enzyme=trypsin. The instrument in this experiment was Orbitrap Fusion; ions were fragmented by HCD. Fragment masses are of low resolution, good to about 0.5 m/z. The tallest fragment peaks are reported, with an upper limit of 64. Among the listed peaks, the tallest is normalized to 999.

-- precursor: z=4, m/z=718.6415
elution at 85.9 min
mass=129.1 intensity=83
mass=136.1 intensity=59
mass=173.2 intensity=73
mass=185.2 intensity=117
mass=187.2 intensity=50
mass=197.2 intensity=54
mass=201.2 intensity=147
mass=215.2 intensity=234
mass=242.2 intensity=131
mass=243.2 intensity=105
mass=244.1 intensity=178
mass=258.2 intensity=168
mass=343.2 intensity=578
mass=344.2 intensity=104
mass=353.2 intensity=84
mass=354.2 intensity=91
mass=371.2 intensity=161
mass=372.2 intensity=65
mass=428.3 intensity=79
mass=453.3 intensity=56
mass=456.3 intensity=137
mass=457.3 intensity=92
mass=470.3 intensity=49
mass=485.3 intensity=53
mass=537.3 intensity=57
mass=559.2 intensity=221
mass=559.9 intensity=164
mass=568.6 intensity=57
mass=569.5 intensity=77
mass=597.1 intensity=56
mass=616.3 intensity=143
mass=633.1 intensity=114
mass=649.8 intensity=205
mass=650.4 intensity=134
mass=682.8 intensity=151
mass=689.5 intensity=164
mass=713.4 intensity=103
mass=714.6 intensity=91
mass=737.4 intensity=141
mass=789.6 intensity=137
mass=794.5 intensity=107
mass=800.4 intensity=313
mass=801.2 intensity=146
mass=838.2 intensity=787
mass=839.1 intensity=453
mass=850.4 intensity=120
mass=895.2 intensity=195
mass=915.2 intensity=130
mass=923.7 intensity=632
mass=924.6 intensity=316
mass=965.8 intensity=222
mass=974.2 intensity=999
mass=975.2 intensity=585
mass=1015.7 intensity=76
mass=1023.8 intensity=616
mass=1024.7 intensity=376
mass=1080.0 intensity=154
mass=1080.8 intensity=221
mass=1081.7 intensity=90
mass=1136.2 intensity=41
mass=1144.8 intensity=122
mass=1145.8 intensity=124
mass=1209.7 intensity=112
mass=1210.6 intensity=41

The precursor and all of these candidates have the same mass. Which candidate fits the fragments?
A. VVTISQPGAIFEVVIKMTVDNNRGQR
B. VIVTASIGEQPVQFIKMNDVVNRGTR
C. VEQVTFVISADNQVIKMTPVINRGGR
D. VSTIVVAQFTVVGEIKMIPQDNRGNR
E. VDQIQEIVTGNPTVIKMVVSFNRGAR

Chosen: E (VDQIQEIVTGNPTVIKMVVSFNRGAR). Matched b and y ion counts: 5 for A, 5 for B, 7 for C, 6 for D and 23 for E.

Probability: 0.99
Matched peaks:
187.2	a2
197.2	b2-H2O
215.2	b2
343.2	b3
428.3	a4
456.3	b4
559.2	y15^3+
597.1	y16^3+
616.3	y17^3+
633.1	y11^2+
649.8	y18^3+
682.8	y19^3+
689.5	b13-H2O^2+ or y12^2+
713.4	b6
789.6	y14^2+
838.2	y15^2+
895.2	y16^2+
923.7	y17^2+
974.2	y18^2+
1023.8	y19^2+
1080.0	y20^2+
1144.8	y21^2+